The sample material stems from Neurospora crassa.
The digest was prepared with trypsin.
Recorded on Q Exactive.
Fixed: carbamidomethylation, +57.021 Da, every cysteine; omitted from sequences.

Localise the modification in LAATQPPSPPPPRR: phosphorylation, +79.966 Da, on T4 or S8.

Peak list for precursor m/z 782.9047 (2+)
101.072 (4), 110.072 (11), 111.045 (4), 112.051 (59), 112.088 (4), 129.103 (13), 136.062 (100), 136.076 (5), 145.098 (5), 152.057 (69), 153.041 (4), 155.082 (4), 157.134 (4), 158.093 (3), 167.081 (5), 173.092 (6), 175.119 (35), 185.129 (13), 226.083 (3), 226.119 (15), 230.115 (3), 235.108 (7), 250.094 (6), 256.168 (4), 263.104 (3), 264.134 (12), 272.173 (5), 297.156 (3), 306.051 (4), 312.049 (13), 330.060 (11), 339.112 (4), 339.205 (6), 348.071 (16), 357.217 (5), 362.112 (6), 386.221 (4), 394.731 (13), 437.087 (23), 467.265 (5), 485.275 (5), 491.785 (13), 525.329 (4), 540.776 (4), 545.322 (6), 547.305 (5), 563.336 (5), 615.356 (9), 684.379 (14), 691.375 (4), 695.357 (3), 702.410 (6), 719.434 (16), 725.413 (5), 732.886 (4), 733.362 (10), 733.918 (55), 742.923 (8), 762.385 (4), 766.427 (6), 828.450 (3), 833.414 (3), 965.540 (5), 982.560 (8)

b4 at 357.217, b5 at 485.275 and y9²⁺ at 540.776 can be explained by S8 but not by T4. The residue carrying it is S8: LAATQPPS[+79.9663]PPPPRR.

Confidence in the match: 99%
Fragment annotation:
  175.119 y1
  525.329 y4
  719.434 y6
  540.776 y9²⁺
  185.129 b2
  256.168 b3
  357.217 b4
  485.275 b5
  158.093 y1-NH3
  702.410 y6-NH3
  394.731 y7-H3PO4²⁺
  982.560 y9-H3PO4
  491.785 y9-H3PO4²⁺
  339.205 b4-H2O
  467.265 b5-H2O
  157.134 a2
  733.918 parent-H3PO4²⁺
  362.112 internal PPS[+79.9663]
  545.322 internal PPPPR
  101.072 immonium Q
  112.088 immonium R-NH3